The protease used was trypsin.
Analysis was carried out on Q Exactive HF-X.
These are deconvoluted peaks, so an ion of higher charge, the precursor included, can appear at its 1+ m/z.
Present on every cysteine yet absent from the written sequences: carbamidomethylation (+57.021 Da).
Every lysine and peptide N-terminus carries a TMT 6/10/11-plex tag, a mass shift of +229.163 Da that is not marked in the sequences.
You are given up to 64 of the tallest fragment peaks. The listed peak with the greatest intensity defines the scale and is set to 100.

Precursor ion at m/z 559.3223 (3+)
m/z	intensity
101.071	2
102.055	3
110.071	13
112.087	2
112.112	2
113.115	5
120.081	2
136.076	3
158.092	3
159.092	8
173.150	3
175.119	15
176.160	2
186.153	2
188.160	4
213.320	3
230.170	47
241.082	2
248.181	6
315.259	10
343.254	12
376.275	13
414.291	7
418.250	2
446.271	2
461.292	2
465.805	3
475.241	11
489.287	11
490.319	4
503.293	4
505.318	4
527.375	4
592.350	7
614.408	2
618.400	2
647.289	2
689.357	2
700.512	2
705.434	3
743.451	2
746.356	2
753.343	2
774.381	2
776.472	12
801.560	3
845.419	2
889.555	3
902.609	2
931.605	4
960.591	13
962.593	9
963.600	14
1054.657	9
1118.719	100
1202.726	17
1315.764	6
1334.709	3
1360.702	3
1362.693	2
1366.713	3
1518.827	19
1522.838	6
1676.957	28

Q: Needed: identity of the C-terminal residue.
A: Arginine, written R.

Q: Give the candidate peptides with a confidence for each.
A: IKTEVGDNWR
Probability: 99%
Alternative assignments: none

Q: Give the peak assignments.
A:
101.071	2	unassigned
102.055	3	imm(E)
110.071	13	unassigned
112.087	2	imm(R-17)
112.112	2	unassigned
113.115	5	unassigned
120.081	2	unassigned
136.076	3	unassigned
158.092	3	y1-17
159.092	8	imm(W)
173.150	3	unassigned
175.119	15	y1
176.160	2	unassigned
186.153	2	unassigned
188.160	4	unassigned
213.320	3	unassigned
230.170	47	tag ion
241.082	2	unassigned
248.181	6	unassigned
315.259	10	a1
343.254	12	b1
376.275	13	unassigned
414.291	7	unassigned
418.250	2	unassigned
446.271	2	unassigned
461.292	2	unassigned
465.805	3	b4^2
475.241	11	y3
489.287	11	unassigned
490.319	4	unassigned
503.293	4	unassigned
505.318	4	unassigned
527.375	4	unassigned
592.350	7	unassigned
614.408	2	unassigned
618.400	2	unassigned
647.289	2	y5
689.357	2	unassigned
700.512	2	b2
705.434	3	unassigned
743.451	2	unassigned
746.356	2	y6
753.343	2	unassigned
774.381	2	unassigned
776.472	12	unassigned
801.560	3	b3
845.419	2	unassigned
889.555	3	unassigned
902.609	2	unassigned
931.605	4	unassigned
960.591	13	unassigned
962.593	9	unassigned
963.600	14	unassigned
1054.657	9	unassigned
1118.719	100	unassigned
1202.726	17	unassigned
1315.764	6	b8
1334.709	3	unassigned
1360.702	3	unassigned
1362.693	2	unassigned
1366.713	3	unassigned
1518.827	19	unassigned
1522.838	6	unassigned
1676.957	28	unassigned